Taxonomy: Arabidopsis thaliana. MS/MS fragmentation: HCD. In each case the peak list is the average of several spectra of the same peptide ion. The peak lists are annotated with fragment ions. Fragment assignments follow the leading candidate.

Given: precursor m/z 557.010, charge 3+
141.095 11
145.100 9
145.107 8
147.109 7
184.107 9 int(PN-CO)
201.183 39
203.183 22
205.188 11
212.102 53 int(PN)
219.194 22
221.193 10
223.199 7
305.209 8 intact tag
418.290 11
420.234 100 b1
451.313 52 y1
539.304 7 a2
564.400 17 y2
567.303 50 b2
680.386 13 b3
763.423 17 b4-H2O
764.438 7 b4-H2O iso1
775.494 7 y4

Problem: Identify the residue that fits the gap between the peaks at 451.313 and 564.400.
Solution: The spacing of 113.087 matches leucine or isoleucine (L/I), whose residue mass is 113.084.

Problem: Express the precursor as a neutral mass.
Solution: Mass (neutral) 1668.008 Da, computed as (m/z − 1.00728) × 3.

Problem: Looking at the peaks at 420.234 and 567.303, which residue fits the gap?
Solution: Delta = 147.069; match: phenylalanine (F) (residue mass 147.068).

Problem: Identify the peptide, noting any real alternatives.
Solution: [+304.2054]-N[+0.9840]FLTLPNIK[+304.2054]
How sure: 0.99
Close rivals: nothing close

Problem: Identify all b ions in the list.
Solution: b1, b2 and b3.

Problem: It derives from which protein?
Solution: Ribulose bisphosphate carboxylase/oxygenase activase, chloroplastic (RCA, P10896), residues 148 to 156.

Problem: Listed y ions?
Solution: y1, y2 and y4.